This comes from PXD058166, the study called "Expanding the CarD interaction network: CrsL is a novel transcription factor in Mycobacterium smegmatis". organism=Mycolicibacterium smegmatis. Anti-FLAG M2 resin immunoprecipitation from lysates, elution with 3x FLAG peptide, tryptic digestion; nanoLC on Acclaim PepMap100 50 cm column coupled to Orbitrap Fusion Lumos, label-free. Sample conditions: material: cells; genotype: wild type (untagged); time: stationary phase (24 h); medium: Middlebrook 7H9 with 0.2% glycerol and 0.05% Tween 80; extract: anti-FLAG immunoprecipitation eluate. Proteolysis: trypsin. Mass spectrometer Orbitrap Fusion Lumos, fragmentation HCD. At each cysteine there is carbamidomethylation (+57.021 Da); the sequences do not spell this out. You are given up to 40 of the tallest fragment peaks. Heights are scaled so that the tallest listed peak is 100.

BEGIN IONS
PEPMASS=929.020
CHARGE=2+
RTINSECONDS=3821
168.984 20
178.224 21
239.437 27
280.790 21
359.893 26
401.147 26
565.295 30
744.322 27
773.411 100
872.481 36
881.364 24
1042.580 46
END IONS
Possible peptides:
- TTVIDAITGLVPATGSVNK (tentative, 60%)
Peaks accounted for: 773.41 y8 | 872.48 b9 | 1042.58 y11